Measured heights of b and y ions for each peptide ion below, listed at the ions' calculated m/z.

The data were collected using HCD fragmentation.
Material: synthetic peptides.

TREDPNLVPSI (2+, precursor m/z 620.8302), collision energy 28
219.134	7	y2
316.187	86	y3
357.164	3	b6^2+
413.706	7	b7^2+
415.255	3	y4
463.241	2	b8^2+
502.226	12	b4
713.321	11	b6
826.405	22	b7
925.474	100	b8